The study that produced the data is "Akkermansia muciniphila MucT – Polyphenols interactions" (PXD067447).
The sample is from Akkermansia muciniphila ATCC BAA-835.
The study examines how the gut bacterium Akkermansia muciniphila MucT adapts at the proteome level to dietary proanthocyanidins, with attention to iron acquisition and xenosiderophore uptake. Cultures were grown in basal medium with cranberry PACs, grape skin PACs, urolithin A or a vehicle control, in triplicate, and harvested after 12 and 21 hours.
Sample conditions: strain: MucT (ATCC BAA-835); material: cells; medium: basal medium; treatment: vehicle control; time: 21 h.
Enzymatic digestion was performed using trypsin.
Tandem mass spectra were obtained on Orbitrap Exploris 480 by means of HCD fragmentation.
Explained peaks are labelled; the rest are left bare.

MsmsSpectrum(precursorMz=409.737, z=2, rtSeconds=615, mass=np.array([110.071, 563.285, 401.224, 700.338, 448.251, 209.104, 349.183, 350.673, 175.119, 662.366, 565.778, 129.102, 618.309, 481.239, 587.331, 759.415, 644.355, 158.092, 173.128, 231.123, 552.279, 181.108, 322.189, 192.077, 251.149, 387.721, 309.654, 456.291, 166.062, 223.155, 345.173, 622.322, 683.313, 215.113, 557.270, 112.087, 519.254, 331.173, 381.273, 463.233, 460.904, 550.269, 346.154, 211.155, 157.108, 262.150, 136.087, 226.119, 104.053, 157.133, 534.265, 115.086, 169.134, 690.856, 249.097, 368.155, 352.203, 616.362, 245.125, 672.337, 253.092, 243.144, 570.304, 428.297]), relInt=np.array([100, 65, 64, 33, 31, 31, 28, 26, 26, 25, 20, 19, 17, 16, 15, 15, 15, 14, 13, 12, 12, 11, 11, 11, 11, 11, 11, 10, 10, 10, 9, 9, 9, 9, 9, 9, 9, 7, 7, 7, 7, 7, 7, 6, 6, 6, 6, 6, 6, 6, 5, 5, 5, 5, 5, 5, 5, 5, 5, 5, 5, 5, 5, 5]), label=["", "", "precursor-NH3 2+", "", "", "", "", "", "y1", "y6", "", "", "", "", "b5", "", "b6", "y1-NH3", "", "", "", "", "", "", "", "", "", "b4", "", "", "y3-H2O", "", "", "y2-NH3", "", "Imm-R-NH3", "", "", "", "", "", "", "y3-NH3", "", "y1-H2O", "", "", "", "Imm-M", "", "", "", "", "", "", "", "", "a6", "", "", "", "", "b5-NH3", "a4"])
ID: RVTVMGR
Confidence in the match: 0.98
Theoretical neutral mass: 817.4592 Da
Explained intensity: 25%
Cleavages seen: 4 of 6
Observed mass: 817.459 Da
Residues whose order the peaks leave open: V2-V4
Looks chimeric with: IAHLTEHLSTNKHDVSSR (5+, m/z 409.82): 262.150 (y2), 322.189 (b3), 349.183 (y3), 448.251 (y4), 700.338 (y6)